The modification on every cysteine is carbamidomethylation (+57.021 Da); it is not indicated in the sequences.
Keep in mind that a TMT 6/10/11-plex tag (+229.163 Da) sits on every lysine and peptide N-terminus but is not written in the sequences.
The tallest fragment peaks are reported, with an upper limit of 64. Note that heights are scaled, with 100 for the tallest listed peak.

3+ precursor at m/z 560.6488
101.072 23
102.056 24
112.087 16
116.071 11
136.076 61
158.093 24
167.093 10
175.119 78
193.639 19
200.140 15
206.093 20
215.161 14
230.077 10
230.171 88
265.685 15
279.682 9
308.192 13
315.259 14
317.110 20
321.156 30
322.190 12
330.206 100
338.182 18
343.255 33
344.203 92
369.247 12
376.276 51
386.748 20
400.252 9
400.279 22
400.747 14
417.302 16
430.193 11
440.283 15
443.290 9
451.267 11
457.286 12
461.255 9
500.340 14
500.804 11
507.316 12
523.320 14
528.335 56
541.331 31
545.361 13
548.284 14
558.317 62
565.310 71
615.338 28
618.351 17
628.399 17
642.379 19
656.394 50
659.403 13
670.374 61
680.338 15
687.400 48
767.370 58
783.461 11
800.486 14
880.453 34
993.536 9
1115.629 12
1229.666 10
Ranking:
- RATEILSDNIYR (0.99)
PTMs: only the fixed ones
Theoretical neutral mass: 1678.9205 Da
Precursor mass error: +2.4 ppm
Matched intensity: 62%
Backbone bonds with an ion: 10 of 11
Protein: Nebulin (Neb, A0A571BF58)
Protein positions: 3647-3658
Annotation: imm. E (102.056), imm. R-NH3 (112.087), imm. Y (136.076), y1-NH3 (158.093), y1 (175.119), b1^2+ (193.639), DN internal (230.077), intact tag (230.171), b3^2+ (279.682), SDN internal (317.110), y2-NH3 (321.156), y2 (338.182), b4^2+ (344.203), b5^2+ (400.747), LSDN internal (430.193), b2-NH3 (440.283), y3 (451.267), b6^2+ (457.286), b7^2+ (500.804), b3-NH3 (541.331), y4-NH3 (548.284), b8^2+ (558.317), y4 (565.310), b9^2+ (615.338), a4 (659.403), b4-NH3 (670.374), y5 (680.338), b4 (687.400), y6 (767.370), b5-NH3 (783.461), b5 (800.486), y7 (880.453), y8 (993.536), b8 (1115.629), b9 (1229.666)

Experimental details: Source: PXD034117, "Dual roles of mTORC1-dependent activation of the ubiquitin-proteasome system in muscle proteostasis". The sample analysed here came from Mus musculus. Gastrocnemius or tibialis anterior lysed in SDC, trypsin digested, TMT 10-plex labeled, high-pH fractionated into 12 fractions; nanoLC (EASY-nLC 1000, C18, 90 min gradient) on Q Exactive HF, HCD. Sample conditions: material: skeletal muscle. The digestion used trypsin. Which instrument? Q Exactive HF.